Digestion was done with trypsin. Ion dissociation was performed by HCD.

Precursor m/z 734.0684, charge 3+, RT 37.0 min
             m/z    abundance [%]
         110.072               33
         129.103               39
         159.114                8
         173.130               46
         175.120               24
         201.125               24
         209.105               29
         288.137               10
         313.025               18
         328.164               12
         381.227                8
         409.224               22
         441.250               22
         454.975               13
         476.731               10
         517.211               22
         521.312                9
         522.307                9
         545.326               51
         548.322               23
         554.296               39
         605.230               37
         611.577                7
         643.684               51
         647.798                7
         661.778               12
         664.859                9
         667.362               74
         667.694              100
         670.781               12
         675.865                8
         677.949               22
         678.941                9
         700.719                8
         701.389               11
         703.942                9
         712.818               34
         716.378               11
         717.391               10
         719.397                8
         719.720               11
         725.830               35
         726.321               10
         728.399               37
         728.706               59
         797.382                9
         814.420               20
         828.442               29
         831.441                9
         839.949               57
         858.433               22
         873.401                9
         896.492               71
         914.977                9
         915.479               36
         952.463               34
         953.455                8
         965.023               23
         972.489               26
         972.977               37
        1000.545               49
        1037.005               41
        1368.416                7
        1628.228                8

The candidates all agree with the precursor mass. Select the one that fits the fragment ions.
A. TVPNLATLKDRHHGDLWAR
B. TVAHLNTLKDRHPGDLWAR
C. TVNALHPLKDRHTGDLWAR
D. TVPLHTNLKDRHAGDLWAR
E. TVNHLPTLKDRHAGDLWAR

Selected: B, TVAHLNTLKDRHPGDLWAR. For the b and y ions, the match counts are 5 for A, 13 for B, 5 for C, 7 for D and 6 for E.

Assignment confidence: 0.99
Assigned peaks: H immonium (110.07) | a2+ (173.13) | y1+ (175.12) | b2+ (201.13) | a4+ (381.23) | b4+ (409.22) | b5+ (522.31) | y4+ (545.33) | y9++ (554.30) | y16+++ (643.68) | y17+++ (667.36) | y17+++ M+1 (667.69) | y11++ (675.87) | b7-H2O+ (719.40) | precursor-NH3+++ (728.40) | y7+ (814.42) | b15++ (828.44) | y14-NH3++ (831.44) | y14++ (839.95) | y15++ (896.49) | y16++ (965.02) | y17++ (1000.55)